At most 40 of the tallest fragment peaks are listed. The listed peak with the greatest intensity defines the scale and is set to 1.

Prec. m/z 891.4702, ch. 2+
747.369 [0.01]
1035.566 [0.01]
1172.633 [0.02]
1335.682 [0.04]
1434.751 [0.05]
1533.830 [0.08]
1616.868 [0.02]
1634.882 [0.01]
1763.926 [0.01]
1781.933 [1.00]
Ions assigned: 747.369 is y6; 1035.566 is b11; 1172.633 is b12; 1335.682 is b13; 1434.751 is b14; 1533.830 is b15; 1616.868 is b16-18; 1634.882 is b16; 1781.933 is precursor
Sequence: GAGVVTSRAHVHYVVTE [highly likely]
Monoisotopic mass: 1780.9220 Da | Error: +2.1 ppm | Matched intensity: 99% | Bond coverage: 6 of 16 | Source protein: Acetyl-CoA hydrolase (acer-1, Q18599) | Residues whose order the peaks leave open: G1-V11

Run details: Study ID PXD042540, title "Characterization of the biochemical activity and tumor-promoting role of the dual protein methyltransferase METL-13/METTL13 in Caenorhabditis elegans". Species sampled: Caenorhabditis elegans. The study tests whether the C. elegans METTL13 ortholog METL-13 methylates elongation factor EEF-1A at the N-terminal G2 and at K55, as the human enzyme does. EEF-1A was enriched from wild-type and metl-13(tm6870) mutant worm extracts, and its methylation was measured by LC-MS/MS. Proteins were subjected to digestion with Glu-C.